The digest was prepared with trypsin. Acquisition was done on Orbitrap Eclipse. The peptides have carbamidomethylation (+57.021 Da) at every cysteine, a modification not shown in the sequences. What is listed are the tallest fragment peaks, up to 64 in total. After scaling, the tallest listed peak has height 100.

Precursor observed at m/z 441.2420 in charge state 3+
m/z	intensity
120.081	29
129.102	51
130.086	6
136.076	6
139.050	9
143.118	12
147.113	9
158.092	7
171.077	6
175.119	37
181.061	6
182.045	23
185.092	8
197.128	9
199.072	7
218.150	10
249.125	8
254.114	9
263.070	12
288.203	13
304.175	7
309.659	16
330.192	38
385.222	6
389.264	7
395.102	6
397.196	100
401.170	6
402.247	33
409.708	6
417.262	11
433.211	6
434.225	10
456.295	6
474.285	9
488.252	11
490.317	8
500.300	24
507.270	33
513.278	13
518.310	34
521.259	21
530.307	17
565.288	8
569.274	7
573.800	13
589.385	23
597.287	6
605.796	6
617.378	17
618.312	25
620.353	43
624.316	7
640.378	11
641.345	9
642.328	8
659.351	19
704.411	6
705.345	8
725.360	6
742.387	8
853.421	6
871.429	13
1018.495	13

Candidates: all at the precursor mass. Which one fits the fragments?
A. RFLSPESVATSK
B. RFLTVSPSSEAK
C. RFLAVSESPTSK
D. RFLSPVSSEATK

The answer is RFLTVSPSSEAK, option B.

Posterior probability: 0.99
Peak assignments:
mz,ion
120.08,immonium F
129.10,y1-18
130.09,y1-17
147.11,y1
218.15,y2
304.18,b2
309.66,y6(2+)
389.26,a3
401.17,PSSE internal
417.26,b3
434.23,y4
490.32,a4
500.30,b4-18
518.31,b4
521.26,y5
589.39,a5
617.38,b5
618.31,y6
704.41,b6
705.35,y7